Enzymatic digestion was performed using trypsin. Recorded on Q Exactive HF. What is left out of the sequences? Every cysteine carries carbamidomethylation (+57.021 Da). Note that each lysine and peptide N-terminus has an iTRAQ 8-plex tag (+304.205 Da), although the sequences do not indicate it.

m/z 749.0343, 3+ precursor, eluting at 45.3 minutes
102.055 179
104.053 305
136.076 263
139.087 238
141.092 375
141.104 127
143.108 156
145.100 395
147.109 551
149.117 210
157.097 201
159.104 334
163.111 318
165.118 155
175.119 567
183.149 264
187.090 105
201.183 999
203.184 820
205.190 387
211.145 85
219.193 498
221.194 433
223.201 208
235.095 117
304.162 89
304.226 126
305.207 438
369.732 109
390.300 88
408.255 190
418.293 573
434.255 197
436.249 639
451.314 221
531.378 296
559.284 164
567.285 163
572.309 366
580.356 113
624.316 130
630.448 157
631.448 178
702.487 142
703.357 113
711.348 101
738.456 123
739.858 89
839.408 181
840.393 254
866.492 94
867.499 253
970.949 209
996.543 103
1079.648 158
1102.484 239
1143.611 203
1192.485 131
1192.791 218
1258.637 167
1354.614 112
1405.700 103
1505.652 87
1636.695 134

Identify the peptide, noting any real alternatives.
MMGSEFDFEEMKR, probability 0.99

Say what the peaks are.
102.055	immonium E
104.053	immonium M
175.119	y1
369.732	y3++
408.255	a1
434.255	y4++
436.249	b1
567.285	b2
572.309	y6++
624.316	b3
703.357	y8++
711.348	b4
738.456	y3
840.393	b5
867.499	y4
996.543	y5
1102.484	b7
1143.611	y6
1258.637	y7
1405.700	y8

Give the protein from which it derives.
Rab GDP dissociation inhibitor (GDI2, A0A452G6U5), residues 433 to 445.